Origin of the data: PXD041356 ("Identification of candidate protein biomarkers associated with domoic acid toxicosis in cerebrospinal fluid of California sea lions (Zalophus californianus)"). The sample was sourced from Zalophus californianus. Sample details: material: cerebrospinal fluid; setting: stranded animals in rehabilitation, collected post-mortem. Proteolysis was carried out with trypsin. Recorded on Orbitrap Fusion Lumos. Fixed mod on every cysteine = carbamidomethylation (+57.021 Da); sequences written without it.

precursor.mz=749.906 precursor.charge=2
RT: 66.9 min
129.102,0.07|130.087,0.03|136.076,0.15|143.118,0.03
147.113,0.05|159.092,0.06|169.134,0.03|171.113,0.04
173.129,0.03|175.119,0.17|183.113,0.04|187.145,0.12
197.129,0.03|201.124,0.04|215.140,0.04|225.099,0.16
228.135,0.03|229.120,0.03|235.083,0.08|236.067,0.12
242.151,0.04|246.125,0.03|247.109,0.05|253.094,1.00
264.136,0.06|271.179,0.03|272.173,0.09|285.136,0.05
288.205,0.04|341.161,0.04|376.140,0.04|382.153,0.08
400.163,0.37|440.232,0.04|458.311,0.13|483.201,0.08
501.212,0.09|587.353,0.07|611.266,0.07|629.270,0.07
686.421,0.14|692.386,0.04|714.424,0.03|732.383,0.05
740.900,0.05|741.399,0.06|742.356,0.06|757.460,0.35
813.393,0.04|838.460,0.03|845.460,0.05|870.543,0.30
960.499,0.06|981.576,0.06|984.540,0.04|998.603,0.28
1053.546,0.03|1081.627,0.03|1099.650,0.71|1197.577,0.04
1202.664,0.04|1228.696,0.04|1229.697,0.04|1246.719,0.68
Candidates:
* DHFTQLAVEAVLR (prob. 99%)
Mods: none
Molecular formula: C67H107N19O20
Theoretical neutral mass: 1497.7940 Da
Intensity explained: 76%
Backbone bonds with an ion: 10 of 12
Organism: Zalophus californianus
Order taken from the database: D1-H2, A10-V11
Peak labels:
143.118 int AV-CO
171.113 int AV
175.119 y1
201.124 int VE-CO
225.099 a2
229.120 int VE
235.083 b2-H2O
242.151 int QL
253.094 b2
271.179 y2-NH3
285.136 int HF
288.205 y2
382.153 b3-H2O
400.163 b3
458.311 y4
483.201 b4-H2O
501.212 b4
587.353 y5
629.270 b5
686.421 y6
740.900 prec-H2O++
741.399 prec-NH3++
742.356 b6
757.460 y7
813.393 b7
870.543 y8
981.576 y9-NH3
998.603 y9
1099.650 y10
1229.697 y11-NH3
1246.719 y11